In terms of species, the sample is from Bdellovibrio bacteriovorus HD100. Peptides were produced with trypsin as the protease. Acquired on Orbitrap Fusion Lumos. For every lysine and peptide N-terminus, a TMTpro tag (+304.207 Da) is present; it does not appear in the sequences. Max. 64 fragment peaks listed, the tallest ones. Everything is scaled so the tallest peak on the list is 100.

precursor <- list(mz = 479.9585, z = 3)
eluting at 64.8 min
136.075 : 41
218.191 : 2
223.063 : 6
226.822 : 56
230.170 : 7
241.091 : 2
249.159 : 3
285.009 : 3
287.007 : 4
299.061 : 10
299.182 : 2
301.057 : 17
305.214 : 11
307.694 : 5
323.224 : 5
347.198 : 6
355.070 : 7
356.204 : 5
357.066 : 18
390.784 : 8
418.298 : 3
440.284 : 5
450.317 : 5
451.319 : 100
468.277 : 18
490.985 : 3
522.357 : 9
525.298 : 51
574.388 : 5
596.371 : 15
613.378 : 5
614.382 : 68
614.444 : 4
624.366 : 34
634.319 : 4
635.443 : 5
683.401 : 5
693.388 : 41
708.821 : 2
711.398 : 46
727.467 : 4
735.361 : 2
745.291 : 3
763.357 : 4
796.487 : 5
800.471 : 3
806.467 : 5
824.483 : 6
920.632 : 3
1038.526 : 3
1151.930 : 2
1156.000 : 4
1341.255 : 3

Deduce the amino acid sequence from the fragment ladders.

Taking the precursor at m/z 479.9585 with its charge of 3+, we get a neutral mass of 1436.854 Da.

y-ion ladder, read starting at the C-terminus, from H2O plus a proton (19.018):
y1 451.319: +432.301 = K(+304.21)
y2 614.382: +163.063 = Y
y3 727.467: +113.085 = L/I
The last y ion falls 710.39 short of MH+, which corresponds to a gap, not read here

b ladder (N-terminus first), start = proton (1.007):
b1 468.277: +467.270 = Y with the terminal +304.21
b2 525.298: +57.021 = G
b3 624.366: +99.068 = V
b4 711.398: +87.032 = S
b5 824.483: +113.085 = L/I
Difference between MH+ less water and the last b ion: 595.37 = a gap that could be K(+304.21) + Y

The peptide YGVSLYK is the match, with a theoretical mass of 1436.852 Da. Note that the steps do not separate L from I.

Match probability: 99%
Labelled peaks: Imm-Y = 136.075, y2-NH3(2+) = 299.182, cleaved tag = 305.214, y2(2+) = 307.694, a1 = 440.284, y1 = 451.319, b1 = 468.277, b2 = 525.298, a3 = 596.371, y2 = 614.382, b3 = 624.366, a4 = 683.401, b4-H2O = 693.388, b4 = 711.398, y3 = 727.467, y4-H2O = 796.487, b5-H2O = 806.467, b5 = 824.483